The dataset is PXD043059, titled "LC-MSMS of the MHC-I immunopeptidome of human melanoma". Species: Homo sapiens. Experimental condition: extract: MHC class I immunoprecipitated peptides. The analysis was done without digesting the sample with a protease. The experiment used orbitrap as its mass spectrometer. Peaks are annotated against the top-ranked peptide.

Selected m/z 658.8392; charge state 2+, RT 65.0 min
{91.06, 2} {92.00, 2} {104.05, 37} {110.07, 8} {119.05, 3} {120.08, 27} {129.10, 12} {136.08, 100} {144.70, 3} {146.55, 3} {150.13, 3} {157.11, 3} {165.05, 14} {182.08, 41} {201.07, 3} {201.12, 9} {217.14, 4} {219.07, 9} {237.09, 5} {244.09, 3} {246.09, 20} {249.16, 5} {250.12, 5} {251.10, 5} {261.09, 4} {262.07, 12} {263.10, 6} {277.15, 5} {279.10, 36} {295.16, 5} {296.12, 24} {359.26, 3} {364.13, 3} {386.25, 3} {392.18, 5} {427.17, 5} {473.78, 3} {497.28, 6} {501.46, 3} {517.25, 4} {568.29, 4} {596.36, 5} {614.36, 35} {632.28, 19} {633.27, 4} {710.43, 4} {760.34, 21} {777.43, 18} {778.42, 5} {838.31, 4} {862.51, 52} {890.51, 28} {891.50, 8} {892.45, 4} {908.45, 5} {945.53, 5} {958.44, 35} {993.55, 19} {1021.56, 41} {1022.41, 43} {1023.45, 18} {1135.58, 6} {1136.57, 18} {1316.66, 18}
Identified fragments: 182.08 is y1, 296.12 is y2, 427.17 is y3, 386.25 is b3, 614.36 is b5, 777.43 is b6, 890.51 is b7, 1021.56 is b8, 568.29 is b9^2, 279.10 is y2-NH3, 596.36 is b5-H2O, 862.51 is a7, 993.55 is a8, 1316.66 is parent, 246.09 is int. MN, 249.16 is int. YL-CO, 277.15 is int. YL, 392.18 is int. IDY, 104.05 is imm M, 136.08 is imm Y
Plausible peptides:
- RTKIDYLMNY (99%)
PTMs: none; Calculated monoisotopic mass: 1315.6595 Da; Matched intensity: 57%; Bonds covered: 6 of 9; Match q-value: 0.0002; Protein match: Phospholipid-transporting ATPase IC (ATP8B1, O43520); Position in protein: 330-339; Measured neutral mass: 1315.664 Da